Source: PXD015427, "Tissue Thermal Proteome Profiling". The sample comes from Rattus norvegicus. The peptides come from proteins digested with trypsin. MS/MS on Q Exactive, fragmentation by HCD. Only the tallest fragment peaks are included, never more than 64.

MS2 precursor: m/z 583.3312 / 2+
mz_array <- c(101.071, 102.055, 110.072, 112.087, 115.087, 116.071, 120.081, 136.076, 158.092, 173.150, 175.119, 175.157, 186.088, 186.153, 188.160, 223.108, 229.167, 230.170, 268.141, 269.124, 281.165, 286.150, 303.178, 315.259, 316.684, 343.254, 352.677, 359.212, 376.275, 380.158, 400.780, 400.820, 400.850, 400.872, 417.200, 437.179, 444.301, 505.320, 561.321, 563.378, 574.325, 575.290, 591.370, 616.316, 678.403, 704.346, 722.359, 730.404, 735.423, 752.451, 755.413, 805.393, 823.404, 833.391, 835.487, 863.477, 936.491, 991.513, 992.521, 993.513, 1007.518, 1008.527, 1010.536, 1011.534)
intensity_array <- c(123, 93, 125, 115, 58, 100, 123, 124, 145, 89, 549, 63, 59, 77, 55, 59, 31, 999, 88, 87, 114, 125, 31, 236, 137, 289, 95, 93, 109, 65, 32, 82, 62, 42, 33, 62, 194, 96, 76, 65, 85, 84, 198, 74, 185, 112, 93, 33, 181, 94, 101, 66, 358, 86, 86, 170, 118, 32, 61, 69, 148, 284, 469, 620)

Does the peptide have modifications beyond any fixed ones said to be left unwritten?
Yes: a TMT 6/10/11-plex tag on the N-terminus.

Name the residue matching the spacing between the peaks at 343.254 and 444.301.
The residue mass of threonine (T) is 101.048, which matches the gap of 101.047.

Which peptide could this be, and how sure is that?
1. (+229.16)-ITFSGQQR | 99%

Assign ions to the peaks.
imm. Q 101.071, imm. R-17 112.087, imm. F 120.081, y1-17 158.092, y1 175.119, cleaved tag 230.170, y2-17 286.150, y2 303.178, a1 315.259, b1 343.254, y6-18^2 352.677, b2 444.301, a3 563.378, p-18^2 574.325, y5 575.290, b3 591.370, b4 678.403, y6-18 704.346, y6 722.359, b5 735.423, y7-18 805.393, y7 823.404, a6 835.487, b6 863.477

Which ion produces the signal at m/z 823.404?
The peak at m/z 823.404 is y7: the last 7 residues (TFSGQQR), charge 1+.

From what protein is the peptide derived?
Sortilin-related receptor (Sorl1, P0DSP1), residues 946 to 953.